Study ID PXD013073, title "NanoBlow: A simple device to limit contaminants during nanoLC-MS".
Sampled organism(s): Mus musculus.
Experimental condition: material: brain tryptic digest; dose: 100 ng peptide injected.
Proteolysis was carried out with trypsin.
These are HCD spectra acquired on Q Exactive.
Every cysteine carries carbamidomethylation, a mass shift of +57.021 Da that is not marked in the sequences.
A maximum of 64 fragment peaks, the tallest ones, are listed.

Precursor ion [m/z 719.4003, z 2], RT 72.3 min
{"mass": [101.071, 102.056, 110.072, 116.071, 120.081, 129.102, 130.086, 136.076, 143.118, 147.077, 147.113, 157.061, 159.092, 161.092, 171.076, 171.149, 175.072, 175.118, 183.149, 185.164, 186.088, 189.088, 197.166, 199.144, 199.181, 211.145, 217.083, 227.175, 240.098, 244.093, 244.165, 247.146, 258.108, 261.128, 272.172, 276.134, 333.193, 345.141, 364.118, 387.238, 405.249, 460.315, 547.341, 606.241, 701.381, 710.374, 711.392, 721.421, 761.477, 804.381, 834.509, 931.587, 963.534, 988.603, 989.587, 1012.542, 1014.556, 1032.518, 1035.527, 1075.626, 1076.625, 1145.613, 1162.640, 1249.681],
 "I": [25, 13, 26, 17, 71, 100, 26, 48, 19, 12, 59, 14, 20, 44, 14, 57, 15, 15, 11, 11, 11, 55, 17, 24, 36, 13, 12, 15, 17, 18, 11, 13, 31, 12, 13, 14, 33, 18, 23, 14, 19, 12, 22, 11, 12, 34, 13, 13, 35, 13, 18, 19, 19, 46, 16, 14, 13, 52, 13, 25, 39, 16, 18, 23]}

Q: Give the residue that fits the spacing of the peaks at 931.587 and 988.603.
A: The step is 57.016; glycine (G) has residue mass 57.021 and matches it.

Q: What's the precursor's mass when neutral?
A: Computed: 1436.786 Da. Method: (m/z − 1.00728) × 2.

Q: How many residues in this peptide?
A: Length: 15 residues.

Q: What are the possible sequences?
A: TSSSSGGLTISSLLK
Assignment confidence: confident, 99%
Could also be: none

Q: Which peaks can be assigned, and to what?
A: 147.11 -> y1, 460.32 -> y4, 547.34 -> y5, 761.48 -> y7, 931.59 -> y9, 988.60 -> y10, 1075.63 -> y11, 1249.68 -> y13, 189.09 -> b2, 129.10 -> y1-18, 130.09 -> y1-17, 171.08 -> b2-18, 258.11 -> b3-18, 345.14 -> b4-18, 161.09 -> a2, 710.37 -> p-18(2+)

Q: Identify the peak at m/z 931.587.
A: It is y9 at m/z 931.587: the last 9 residues (GLTISSLLK), charge 1+.

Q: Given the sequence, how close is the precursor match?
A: The deviation from the calculated m/z of 719.3934 is +9.6 ppm.